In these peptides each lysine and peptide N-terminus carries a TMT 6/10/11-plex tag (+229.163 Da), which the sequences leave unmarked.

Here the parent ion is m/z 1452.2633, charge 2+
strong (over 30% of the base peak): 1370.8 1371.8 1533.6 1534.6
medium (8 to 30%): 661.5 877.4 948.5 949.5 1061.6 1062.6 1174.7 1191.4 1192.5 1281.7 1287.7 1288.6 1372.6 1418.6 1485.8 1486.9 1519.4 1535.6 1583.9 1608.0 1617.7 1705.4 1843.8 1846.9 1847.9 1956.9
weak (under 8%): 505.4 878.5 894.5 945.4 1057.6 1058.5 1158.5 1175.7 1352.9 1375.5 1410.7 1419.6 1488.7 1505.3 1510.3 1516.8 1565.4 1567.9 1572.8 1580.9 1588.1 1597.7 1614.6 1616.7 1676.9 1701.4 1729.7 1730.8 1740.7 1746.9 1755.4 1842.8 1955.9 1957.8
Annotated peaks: y2 = 505.4 | y4 = 661.5 | y6 = 877.4 | y6 isotope = 878.5 | b6 = 894.5 | y7 = 948.5 | y7 isotope = 949.5 | b7 = 1057.6 | y8 = 1061.6 | y8 isotope = 1062.6 | b8 = 1158.5 | y9 = 1174.7 | y9 isotope = 1175.7 | b9 = 1287.7 | b9 isotope = 1288.6 | y11-H2O = 1352.9 | y11 = 1370.8 | y11 isotope = 1371.8 | b10 = 1418.6 | b10 isotope = 1419.6 | y12 = 1485.8 | b11 = 1533.6 | b11 isotope = 1534.6 | y13 = 1616.7 | b13 = 1729.7 | b13 isotope = 1730.8 | b14 = 1842.8 | y15 = 1846.9 | y15 isotope = 1847.9 | b15 = 1955.9
Call: IPFYGSYTEMDPVIIASEGVEK (99%)
Modified residues: only the fixed ones
Chemical formula: C128[13C]8H209N25[15N]2O40S
Precursor error: +1.4 ppm
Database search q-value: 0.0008
Source protein: Signal recognition particle subunit SRP54 (SRP54, P61011)
Location: 157-178

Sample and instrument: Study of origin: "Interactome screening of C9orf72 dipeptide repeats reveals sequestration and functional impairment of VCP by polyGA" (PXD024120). The sample was obtained from Homo sapiens. Experimental condition: strain: HEK293T; material: cells; extract: streptavidin pull-down of biotinylated proteins; mixed conditions: BioID2 alone, BioID2-polyGP, -polyGA, -polyPA, -polyGR, -polyPR, pools. The peptides come from proteins digested with trypsin. For these measurements the instrument was Orbitrap Fusion Lumos and fragmentation was done by CID. MS2 resolution: low (0.5 m/z tolerance).